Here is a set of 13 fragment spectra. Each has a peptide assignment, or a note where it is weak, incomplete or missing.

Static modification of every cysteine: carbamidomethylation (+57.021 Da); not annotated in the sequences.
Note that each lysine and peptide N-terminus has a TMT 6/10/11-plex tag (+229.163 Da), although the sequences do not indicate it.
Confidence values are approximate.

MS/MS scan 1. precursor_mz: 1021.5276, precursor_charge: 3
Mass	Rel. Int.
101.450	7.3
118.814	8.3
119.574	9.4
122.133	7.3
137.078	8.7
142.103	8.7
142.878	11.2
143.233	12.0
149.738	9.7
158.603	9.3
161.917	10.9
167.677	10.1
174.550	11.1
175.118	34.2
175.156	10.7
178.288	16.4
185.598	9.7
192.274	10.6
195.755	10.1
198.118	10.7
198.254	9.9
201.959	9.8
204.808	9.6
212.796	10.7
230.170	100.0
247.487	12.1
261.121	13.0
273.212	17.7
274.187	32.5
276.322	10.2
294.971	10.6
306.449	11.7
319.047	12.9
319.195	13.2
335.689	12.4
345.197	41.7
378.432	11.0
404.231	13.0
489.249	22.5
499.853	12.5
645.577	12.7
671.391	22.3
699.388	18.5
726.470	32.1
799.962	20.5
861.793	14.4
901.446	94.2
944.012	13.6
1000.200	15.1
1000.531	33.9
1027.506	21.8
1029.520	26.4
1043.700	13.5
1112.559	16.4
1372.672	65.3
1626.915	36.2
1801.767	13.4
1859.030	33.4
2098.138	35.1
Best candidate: DSGPLSDPITGKPYM(ox)PLSEAEEVR, probability 0.90
Ions assigned: 175.118: y1, 230.170: whole tag, 274.187: y2, 345.197: b1, 404.231: a2, 489.249: b3, 671.391: a5, 699.388: b5, 726.470: int. PITGK, 901.446: b7, 944.012: b14 2+, 1000.200: prec-CH4SO 3+, 1000.531: prec-CH4SO 3+ iso1, 1029.520: y9, 1112.559: y10-CH4SO, 1372.672: y12-CH4SO, 1626.915: b12, 2098.138: y17-CH4SO

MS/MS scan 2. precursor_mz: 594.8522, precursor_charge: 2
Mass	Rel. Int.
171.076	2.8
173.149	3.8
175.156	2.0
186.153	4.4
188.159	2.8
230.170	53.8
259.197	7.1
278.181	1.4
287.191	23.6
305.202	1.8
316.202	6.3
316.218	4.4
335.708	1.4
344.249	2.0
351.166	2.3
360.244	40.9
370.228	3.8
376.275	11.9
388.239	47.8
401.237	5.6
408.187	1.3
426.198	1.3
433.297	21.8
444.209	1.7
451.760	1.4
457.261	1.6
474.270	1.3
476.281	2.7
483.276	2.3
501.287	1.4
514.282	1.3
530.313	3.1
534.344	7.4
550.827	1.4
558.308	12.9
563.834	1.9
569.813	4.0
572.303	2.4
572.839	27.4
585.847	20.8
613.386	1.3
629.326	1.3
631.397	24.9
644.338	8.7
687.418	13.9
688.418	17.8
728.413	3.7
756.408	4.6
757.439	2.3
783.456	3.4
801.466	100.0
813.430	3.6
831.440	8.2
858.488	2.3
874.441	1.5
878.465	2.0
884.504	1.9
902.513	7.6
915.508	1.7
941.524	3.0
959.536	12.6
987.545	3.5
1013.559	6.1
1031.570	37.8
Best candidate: no reliable match

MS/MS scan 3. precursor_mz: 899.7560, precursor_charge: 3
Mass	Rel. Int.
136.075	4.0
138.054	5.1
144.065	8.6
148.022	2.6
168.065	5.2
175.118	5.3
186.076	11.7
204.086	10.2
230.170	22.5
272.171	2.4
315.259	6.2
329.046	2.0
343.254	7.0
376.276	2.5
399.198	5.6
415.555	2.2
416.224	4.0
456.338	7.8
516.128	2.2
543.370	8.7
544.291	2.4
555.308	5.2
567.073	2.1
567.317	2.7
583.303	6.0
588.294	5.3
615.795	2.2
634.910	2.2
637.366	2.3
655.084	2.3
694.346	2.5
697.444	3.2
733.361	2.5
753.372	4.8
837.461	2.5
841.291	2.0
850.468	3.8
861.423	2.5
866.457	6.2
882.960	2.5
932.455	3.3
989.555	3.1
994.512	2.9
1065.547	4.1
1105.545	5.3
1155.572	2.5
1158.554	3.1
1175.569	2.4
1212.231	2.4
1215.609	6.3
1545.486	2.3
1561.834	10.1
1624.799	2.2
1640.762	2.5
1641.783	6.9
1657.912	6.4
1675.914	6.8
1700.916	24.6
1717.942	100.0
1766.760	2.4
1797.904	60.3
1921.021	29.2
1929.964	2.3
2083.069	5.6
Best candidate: no peptide assigned

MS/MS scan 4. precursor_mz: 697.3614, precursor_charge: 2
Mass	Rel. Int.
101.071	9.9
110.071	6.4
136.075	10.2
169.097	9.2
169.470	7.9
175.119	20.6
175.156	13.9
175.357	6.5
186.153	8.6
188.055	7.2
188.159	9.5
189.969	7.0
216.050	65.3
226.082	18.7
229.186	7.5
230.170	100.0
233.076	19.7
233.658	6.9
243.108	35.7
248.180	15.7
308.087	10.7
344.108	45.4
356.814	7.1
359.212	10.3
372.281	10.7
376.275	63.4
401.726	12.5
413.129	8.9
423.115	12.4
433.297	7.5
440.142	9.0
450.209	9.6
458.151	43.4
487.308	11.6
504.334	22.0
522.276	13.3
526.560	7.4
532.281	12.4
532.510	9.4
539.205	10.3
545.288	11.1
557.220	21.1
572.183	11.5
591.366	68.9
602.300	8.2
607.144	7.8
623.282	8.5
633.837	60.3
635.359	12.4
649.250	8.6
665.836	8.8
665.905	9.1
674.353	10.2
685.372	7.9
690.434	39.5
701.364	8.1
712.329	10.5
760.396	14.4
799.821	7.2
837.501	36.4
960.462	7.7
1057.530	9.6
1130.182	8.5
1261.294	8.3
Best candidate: unidentified

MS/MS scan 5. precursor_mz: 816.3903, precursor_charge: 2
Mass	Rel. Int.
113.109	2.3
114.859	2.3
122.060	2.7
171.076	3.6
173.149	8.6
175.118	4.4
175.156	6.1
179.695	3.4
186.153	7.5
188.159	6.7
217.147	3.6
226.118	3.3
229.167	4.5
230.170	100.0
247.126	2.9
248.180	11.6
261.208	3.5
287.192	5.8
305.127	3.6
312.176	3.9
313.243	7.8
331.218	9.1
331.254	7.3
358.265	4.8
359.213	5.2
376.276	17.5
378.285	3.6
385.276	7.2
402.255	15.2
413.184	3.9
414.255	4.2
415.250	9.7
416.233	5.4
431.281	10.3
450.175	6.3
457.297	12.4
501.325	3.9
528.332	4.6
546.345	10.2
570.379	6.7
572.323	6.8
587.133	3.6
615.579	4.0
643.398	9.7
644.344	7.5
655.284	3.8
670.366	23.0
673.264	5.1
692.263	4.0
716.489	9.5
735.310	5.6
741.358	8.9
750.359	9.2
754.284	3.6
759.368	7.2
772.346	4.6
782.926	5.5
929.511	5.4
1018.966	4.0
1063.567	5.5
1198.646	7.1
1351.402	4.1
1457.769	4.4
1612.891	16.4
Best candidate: none found

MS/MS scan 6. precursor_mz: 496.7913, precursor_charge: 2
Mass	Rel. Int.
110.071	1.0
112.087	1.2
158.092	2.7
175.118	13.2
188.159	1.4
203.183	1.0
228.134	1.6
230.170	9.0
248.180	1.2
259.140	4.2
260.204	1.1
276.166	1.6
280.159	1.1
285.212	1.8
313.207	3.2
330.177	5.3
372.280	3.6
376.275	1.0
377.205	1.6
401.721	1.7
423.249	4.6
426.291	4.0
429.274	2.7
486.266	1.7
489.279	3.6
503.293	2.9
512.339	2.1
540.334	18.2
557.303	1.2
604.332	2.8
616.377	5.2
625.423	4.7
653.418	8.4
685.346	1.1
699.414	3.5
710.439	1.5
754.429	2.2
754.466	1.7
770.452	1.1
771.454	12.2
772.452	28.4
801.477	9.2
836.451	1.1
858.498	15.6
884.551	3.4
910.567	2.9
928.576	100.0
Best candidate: M(ox)GVALTR, probability 0.65
Ions assigned: 112.087: immonium R-NH3, 158.092: y1-NH3, 175.118: y1, 230.170: whole tag, 259.140: y2-NH3, 276.166: y2, 377.205: b1, 540.334: b4-CH4SO, 604.332: b4, 616.377: y6, 653.418: b5-CH4SO, 754.466: b6-CH4SO

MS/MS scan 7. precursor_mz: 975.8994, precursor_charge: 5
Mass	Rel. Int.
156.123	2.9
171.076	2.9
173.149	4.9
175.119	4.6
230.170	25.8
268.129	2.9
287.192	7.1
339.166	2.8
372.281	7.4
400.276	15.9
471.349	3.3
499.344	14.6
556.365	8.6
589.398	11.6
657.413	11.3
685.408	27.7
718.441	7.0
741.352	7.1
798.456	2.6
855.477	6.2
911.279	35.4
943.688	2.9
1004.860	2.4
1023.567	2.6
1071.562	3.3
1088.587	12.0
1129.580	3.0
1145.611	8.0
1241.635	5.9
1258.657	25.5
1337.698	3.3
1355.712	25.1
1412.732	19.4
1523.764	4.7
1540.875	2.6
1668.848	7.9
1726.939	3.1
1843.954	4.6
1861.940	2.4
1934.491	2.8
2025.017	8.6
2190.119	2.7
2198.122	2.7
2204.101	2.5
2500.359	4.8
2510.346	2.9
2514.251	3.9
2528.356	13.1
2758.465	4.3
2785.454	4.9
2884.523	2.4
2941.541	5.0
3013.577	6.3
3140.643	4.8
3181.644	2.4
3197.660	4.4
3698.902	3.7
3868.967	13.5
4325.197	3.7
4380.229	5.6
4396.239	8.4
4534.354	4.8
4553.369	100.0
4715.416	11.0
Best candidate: no confident match

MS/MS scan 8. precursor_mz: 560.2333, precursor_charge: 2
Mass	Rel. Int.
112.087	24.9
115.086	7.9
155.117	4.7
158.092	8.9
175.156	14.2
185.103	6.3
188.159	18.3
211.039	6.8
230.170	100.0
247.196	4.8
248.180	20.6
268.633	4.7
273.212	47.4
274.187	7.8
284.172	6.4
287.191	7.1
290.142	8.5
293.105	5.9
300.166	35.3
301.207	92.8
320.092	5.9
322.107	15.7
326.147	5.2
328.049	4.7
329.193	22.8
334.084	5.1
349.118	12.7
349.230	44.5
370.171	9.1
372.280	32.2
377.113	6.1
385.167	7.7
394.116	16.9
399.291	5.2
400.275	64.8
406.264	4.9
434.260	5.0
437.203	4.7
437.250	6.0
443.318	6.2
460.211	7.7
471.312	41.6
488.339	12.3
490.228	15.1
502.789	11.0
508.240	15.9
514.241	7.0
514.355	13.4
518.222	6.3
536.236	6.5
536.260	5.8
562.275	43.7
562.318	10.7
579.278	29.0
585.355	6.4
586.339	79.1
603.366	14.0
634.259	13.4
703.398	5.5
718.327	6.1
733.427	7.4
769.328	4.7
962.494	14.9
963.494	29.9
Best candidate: not identified

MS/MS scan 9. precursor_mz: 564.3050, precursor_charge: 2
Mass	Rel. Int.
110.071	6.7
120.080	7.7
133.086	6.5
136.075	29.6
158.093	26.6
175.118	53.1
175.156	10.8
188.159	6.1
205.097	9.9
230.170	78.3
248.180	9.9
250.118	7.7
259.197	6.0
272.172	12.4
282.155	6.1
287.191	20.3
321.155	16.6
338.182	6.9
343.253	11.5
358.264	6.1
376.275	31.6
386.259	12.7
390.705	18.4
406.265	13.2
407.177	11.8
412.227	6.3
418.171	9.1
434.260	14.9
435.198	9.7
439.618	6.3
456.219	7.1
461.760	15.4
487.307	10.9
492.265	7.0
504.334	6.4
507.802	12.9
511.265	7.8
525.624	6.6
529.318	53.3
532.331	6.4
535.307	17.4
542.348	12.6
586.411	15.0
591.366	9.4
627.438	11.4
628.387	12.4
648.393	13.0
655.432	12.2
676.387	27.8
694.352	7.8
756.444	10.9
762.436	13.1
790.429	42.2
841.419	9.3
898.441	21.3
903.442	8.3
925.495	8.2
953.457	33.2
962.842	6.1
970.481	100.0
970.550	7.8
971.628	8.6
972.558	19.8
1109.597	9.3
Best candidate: GFEINYR, probability 0.55
Ions assigned: 120.080: immonium F, 136.075: immonium Y, 158.093: y1-NH3, 175.118: y1, 230.170: whole tag, 259.197: a1, 287.191: b1, 321.155: y2-NH3, 338.182: y2, 406.265: a2, 434.260: b2, 435.198: y3-NH3, 535.307: a3, 648.393: a4, 676.387: b4, 694.352: y5, 762.436: a5, 790.429: b5, 841.419: y6

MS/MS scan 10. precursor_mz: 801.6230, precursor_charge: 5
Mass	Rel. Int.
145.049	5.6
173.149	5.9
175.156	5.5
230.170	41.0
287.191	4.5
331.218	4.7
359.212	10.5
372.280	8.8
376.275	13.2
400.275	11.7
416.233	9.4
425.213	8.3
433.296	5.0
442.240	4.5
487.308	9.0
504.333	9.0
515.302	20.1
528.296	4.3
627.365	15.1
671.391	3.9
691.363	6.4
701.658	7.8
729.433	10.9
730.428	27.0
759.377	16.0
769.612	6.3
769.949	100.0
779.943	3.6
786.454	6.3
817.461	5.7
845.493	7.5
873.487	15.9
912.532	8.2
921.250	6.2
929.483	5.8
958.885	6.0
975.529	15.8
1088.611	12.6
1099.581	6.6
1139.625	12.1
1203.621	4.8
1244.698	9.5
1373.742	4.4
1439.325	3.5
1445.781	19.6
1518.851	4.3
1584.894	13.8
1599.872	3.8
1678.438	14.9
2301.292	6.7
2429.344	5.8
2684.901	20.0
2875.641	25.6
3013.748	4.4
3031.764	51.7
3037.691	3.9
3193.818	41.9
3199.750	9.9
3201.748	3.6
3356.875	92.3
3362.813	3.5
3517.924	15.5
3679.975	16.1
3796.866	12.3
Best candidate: unidentified

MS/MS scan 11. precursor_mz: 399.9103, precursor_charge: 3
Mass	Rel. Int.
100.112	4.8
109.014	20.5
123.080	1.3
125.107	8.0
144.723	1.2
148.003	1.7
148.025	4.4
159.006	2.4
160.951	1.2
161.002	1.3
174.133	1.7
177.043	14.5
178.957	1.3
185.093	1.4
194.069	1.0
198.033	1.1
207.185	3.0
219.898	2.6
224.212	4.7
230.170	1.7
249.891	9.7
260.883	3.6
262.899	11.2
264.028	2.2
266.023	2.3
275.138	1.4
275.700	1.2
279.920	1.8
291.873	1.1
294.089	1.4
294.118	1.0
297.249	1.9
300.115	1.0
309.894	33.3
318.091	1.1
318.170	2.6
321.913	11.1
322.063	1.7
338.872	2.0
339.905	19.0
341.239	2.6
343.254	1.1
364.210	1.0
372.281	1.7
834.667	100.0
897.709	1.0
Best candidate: unassigned

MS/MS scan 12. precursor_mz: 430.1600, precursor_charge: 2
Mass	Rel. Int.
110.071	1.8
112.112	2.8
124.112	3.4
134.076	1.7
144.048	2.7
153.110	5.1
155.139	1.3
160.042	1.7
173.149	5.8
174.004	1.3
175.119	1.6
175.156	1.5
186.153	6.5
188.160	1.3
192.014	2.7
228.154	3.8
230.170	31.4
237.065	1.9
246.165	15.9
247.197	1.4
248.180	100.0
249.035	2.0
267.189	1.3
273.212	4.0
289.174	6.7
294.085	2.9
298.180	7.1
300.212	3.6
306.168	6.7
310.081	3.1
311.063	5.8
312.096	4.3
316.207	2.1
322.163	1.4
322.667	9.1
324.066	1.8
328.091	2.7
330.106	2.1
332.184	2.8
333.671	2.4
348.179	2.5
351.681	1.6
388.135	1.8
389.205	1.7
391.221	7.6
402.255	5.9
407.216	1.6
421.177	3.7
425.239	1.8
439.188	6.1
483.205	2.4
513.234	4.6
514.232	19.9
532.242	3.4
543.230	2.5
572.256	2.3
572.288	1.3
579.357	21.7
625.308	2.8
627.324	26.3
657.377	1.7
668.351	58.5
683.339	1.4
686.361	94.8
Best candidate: no peptide assigned

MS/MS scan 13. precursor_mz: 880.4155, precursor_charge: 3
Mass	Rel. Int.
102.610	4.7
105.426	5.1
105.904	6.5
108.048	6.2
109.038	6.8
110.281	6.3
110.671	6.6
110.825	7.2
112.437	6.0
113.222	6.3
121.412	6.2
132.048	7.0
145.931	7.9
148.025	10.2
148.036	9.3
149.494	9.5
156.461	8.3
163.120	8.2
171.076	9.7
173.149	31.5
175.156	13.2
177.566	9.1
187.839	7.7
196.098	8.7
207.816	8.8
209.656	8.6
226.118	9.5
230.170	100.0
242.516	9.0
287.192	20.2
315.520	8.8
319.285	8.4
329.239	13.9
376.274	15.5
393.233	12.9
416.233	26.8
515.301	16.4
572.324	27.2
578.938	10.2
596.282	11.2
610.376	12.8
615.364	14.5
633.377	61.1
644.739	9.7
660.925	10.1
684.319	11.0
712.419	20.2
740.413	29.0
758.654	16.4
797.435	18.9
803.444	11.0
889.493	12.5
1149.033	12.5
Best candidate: unassigned

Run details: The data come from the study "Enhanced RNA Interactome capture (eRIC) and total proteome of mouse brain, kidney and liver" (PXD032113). Organism(s): Mus musculus. Ex vivo enhanced RNA interactome capture (eRIC) was used to define the RNA-bound proteomes of mouse brain, kidney and liver, comparing UV-crosslinked organ cryosections with non-crosslinked controls and with the total proteome input. Organ cryosections UV-crosslinked (254 nm) or not, lysed, poly(A) RNPs captured on LNA2.T beads and RNase-eluted; SP3 digestion, TMT10plex labelling, high-pH fractionation; nano-LC C18 on Orbitrap Fusion Lumos, positive DDA. Enzyme used for proteolysis: trypsin. For these measurements the instrument was Orbitrap Fusion Lumos.